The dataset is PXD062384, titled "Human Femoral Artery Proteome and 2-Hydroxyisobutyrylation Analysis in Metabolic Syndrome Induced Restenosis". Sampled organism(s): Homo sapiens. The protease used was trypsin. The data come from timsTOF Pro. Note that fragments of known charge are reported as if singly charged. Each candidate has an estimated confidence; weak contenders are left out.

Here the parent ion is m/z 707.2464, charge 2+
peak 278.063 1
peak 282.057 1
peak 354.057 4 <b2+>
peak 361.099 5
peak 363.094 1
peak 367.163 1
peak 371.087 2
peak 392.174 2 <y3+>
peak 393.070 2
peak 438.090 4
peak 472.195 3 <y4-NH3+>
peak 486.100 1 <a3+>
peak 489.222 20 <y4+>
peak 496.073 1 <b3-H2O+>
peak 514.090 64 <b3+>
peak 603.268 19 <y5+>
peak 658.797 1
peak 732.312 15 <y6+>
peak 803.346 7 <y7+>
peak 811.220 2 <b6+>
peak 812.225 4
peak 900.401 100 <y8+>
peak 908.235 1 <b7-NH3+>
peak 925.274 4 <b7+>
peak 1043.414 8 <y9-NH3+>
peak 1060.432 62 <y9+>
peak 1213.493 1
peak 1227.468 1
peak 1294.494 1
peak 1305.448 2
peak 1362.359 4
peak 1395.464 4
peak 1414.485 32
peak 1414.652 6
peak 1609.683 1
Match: C[Cysteinyl]MC[Carbamidomethyl]PAENPGC[Carbamidomethyl]R
Confidence: 85%
Chemical formula: C51H84N18O19S5
Error: +1.3 ppm
Intensity explained: 81%
Bond coverage: 7 of 10
Source protein: Fibulin-5 (FBLN5, Q9UBX5)
Residues: 332-342
Neutral mass: 1412.478 Da
Residues the ladder does not order: C1-M2, G9-R11